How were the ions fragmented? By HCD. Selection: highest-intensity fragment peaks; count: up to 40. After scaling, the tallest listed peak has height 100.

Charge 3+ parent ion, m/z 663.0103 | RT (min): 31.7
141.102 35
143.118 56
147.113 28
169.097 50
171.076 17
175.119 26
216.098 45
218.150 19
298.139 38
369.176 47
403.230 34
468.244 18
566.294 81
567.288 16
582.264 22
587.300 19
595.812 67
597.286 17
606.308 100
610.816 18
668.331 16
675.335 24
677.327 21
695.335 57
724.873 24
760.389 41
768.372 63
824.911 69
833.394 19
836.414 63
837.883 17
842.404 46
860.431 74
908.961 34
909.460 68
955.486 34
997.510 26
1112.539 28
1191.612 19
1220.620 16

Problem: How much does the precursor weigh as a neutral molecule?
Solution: 1986.009 Da, obtained as 3 × (m/z − 1.00728).

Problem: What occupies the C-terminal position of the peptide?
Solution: It is lysine (K).

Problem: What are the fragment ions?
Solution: 606.308 (y18+++) | 566.294 (y11-H2O++) | 860.431 (y17++) | 824.911 (y16++) | 909.460 (b10) | 595.812 (b13-H2O++) | 836.414 (y8) | 143.118 (a2) | 169.097 (int. PA) | 369.176 (int. PAEA) | 760.389 (y15++) | 298.139 (int. PAE) | 141.102 (int. PA-CO) | 908.961 (y18++) | 147.113 (y1) | 724.873 (y14++) | 675.335 (y13++) | 218.150 (y2) | 610.816 (y12++) | 468.244 (b5) | 597.286 (int. PAEAVE) | 1220.620 (y12)

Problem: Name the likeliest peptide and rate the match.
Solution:
* GLPAEAVEAANKGDVEAFAK, 0.99